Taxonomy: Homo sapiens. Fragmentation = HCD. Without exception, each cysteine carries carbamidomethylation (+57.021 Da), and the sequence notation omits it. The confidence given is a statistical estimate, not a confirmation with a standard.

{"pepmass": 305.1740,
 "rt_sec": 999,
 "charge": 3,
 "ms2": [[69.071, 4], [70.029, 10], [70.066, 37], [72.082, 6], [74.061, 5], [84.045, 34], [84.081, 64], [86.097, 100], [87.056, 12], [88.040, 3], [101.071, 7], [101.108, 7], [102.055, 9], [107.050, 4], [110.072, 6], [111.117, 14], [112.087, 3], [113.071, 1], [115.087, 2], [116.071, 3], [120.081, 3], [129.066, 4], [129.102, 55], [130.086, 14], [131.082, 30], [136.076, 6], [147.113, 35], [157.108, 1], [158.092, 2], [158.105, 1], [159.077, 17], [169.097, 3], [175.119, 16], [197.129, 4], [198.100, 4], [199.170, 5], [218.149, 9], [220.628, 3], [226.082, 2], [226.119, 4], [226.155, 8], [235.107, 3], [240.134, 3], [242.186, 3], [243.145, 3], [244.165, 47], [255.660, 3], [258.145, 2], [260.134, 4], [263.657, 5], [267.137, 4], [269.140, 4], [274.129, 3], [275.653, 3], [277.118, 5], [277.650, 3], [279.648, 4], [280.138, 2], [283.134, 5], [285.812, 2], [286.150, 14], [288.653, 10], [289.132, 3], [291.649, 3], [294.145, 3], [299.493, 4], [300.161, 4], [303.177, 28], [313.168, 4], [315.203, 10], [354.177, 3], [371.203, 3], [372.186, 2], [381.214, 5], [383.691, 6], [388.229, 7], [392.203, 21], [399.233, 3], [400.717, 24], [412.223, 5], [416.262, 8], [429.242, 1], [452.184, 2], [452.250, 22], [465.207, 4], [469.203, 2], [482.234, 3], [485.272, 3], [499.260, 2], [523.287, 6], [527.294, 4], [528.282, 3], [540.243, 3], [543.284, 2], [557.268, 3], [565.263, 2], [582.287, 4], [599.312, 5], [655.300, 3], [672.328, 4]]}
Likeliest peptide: LKENNAPK 99%
Modified residues: none; Molecular formula: C39H68N12O13; Theoretical neutral mass: 912.5029 Da; Taxon: Homo sapiens; Residues the ladder does not order: none
Annotation:
70.066	Imm-P
74.061	y1++
84.045	Imm-E-H2O
84.081	Imm-K-NH3
86.097	Imm-L/I
87.056	Imm-N
101.108	Imm-K
102.055	Imm-E
129.102	y1-H2O+
130.086	y1-NH3+
147.113	y1+
158.105	y3++
226.155	y2-H2O+
242.186	b2+
244.165	y2+
291.649	b5-NH3++
300.161	b5++
315.203	y3+
354.177	KEN-H2O internal
372.186	KEN internal
392.203	y7-NH3++
400.717	y7++
412.223	y4-NH3+
429.242	y4+
485.272	b4+
543.284	y5+
582.287	b5-NH3+
599.312	b5+
655.300	y6-NH3+
672.328	y6+